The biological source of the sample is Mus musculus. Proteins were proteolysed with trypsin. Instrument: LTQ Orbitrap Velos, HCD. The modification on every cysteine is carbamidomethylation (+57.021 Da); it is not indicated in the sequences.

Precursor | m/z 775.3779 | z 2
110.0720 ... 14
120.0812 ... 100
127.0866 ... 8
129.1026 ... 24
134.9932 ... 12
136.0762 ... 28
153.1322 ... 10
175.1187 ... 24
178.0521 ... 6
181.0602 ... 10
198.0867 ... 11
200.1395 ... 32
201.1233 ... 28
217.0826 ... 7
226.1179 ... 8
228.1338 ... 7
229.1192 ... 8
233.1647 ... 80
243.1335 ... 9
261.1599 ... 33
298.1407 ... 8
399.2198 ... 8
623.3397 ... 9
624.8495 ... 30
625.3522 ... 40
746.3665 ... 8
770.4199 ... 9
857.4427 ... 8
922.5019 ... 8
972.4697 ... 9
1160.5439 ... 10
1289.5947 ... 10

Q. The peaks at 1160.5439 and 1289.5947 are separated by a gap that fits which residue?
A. Spacing 129.0508 -> glutamate (E), residue mass 129.0426.

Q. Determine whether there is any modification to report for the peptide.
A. Yes, it has a heavy SILAC label on K13.

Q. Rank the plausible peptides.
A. FLESTDSFNNELK(+6) (prob. 99%)

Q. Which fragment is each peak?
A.
| m/z | ion |
|---|---|
| 120.08 | imm. F |
| 153.13 | y1 |
| 217.08 | ES internal |
| 233.16 | a2 |
| 243.13 | LE internal |
| 261.16 | b2 |
| 623.34 | y5 |
| 770.42 | y6 |
| 857.44 | y7 |
| 972.47 | y8 |
| 1160.54 | y10 |
| 1289.59 | y11 |

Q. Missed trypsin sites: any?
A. No site was missed.

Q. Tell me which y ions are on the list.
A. y1, y5, y6, y7, y8, y10 and y11.

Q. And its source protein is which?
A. SWI/SNF-related matrix-associated actin-dependent regulator of chromatin subfamily E member 1 (Smarce1, O54941), residues 259 to 271.